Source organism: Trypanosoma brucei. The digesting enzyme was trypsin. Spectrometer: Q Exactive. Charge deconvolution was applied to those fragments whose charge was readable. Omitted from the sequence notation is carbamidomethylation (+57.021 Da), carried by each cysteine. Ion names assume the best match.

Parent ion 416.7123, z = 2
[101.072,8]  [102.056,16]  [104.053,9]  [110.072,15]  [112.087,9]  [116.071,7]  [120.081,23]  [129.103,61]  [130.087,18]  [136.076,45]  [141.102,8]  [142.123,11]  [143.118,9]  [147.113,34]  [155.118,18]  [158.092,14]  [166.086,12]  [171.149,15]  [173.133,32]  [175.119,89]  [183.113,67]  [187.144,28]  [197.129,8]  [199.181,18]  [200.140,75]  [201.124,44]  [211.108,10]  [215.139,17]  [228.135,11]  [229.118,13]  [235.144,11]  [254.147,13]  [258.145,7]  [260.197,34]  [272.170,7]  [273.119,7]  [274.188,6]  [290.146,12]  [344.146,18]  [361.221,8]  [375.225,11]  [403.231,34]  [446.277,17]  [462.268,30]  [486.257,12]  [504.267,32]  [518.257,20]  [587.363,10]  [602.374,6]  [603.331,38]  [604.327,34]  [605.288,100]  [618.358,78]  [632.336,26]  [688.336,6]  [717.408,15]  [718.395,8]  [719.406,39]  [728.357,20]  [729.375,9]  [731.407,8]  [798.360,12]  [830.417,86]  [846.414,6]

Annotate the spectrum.
112.087 -> R-NH3 immonium; 158.092 -> y1-NH3; 175.119 -> y1; 200.140 -> a2; 211.108 -> b2-NH3; 228.135 -> b2; 273.119 -> y2-NH3; 290.146 -> y2; 344.146 -> internal DID; 403.231 -> y3; 518.257 -> y4; 605.288 -> y5

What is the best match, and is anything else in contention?
* NLSDIDR (confidence 99%)